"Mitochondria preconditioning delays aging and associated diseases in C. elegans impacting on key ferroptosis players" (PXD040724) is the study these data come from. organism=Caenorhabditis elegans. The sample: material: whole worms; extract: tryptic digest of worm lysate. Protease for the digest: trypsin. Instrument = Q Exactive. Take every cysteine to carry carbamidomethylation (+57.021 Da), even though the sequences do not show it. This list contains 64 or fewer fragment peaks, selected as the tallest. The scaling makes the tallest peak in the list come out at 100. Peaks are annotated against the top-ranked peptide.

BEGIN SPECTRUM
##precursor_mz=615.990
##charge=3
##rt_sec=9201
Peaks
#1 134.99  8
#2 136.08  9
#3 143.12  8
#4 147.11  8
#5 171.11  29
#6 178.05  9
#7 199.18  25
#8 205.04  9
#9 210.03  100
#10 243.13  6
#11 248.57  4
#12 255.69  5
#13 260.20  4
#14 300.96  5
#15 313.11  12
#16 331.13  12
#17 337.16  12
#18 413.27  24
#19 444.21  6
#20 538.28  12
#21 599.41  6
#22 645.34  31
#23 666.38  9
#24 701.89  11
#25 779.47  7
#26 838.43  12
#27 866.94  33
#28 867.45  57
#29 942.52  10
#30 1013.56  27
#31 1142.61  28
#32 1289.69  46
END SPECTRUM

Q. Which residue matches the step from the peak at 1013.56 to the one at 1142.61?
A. The peaks are 129.05 apart, matching glutamate (E) with residue mass 129.04.

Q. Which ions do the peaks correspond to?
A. y1 +K 147.11, y2 +L 260.20, y4 +DY 538.28, y5 +K 666.38, y6 +L 779.47, y7 +Y 942.52, y8 +A 1013.56, y9 +E 1142.61, y10 +F 1289.69, y10^2 645.34, y11^2 +I 701.89, y14^2 +GSE 838.43, y15^2 +G 866.94, b2 +LG 171.11, b5 +GSE 444.21, a2 143.12, int EI 243.13, int GGSE 331.13, Y immonium 136.08, y15^2+i 867.45

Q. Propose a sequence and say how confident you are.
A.
1. LGGSEIFEAYLKDYLK	0.99

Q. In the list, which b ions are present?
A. b2 and b5.

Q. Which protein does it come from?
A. Peptidase M1 leukotriene A4 hydrolase/aminopeptidase C-terminal domain-containing protein (ltah-1.2, O44183), residues 403 to 418.